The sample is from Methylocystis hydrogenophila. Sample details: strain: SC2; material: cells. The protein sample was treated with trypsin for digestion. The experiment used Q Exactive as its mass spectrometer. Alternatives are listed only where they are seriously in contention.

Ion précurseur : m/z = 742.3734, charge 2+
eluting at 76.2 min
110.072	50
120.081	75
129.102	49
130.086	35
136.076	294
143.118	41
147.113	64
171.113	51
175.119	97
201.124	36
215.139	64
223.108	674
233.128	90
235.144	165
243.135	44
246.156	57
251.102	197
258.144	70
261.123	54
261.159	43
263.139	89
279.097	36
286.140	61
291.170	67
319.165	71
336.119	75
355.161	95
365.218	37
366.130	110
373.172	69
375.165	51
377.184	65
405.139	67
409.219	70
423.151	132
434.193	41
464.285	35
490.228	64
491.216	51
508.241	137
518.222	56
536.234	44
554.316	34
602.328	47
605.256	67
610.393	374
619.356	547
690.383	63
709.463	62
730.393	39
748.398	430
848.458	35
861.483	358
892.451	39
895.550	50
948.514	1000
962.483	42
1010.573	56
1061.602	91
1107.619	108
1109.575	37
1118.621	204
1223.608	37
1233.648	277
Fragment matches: 175.119 -> y(1), 246.156 -> y(2), 409.219 -> y(3), 619.356 -> y(5), 748.398 -> y(6), 861.483 -> y(7), 948.514 -> y(8), 1061.602 -> y(9), 1118.621 -> y(10), 1233.648 -> y(11), 251.102 -> b(2), 366.130 -> b(3), 423.151 -> b(4), 536.234 -> b(5), 602.328 -> y(5)-NH3, 730.393 -> y(6)-H2O, 405.139 -> b(4)-H2O, 518.222 -> b(5)-H2O, 605.256 -> b(6)-H2O, 223.108 -> a(2), 508.241 -> a(5), 143.118 -> int(GL-CO), 171.113 -> int(GL), 201.124 -> int(LS), 215.139 -> int(LE-CO), 243.135 -> int(LE), 258.144 -> int(GLS), 279.097 -> int(YD), 286.140 -> int(DGL), 336.119 -> int(YDG), 373.172 -> int(DGLS), 136.076 -> Imm-Y
Shortlist:
1. SYDGLSLEPIYAR: 99%
PTMs: none | Chemical formula: C67H102N16O22 | Calculated mass: 1482.7355 Da | Error: -2.2 ppm | Explained intensity: 71% | Stretches of unproven order: S1-Y2, P9-I10